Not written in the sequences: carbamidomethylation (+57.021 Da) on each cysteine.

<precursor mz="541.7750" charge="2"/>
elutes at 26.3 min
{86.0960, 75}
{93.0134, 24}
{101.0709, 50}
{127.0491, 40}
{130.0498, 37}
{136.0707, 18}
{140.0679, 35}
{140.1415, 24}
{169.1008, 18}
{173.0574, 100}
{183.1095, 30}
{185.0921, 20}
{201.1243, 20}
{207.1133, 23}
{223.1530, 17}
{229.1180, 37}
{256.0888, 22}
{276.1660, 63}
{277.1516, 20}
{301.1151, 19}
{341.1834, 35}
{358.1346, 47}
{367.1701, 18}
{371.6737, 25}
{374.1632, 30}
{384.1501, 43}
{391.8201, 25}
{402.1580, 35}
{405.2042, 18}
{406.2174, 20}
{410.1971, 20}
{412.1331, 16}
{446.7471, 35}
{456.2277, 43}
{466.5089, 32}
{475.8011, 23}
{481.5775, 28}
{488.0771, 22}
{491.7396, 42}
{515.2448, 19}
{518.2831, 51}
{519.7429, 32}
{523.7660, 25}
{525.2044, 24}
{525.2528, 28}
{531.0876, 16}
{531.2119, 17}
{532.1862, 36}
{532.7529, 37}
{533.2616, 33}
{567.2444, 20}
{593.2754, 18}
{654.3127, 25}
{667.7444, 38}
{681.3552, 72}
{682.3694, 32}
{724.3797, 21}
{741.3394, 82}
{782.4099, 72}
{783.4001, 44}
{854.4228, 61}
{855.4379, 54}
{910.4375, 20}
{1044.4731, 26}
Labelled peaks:
y5: 654.3127
y6 +S: 741.3394
y7 +L: 854.4228
b2 +EV: 229.1180
a2: 201.1243
prec-17(2+): 533.2616
imm(L/I): 86.0960
imm(Q): 101.0709
Ranking:
* EVLSEYQSK - 90%
Mass error: +5.8 ppm; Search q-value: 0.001; Measured neutral mass: 1081.535 Da; Order not shown by the fragments: E1-V2, E5-K9

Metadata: Sample organism: Haloferax mediterranei ATCC 33500. Sample conditions: strain: R-4 (ATCC 33500); material: membrane fraction (detergent micelles); genotype: wild type; treatment: anaerobic with 50 mM nitrate (denitrifying); time: 6 days anaerobic incubation; medium: 20% salt water with 0.5% yeast extract; extract: Triton X-100 solubilised membrane proteins; method: reversed-phase peptide LC, positive ESI QTOF, Auto MS/MS. enzyme=trypsin. Peptides were fragmented with CID.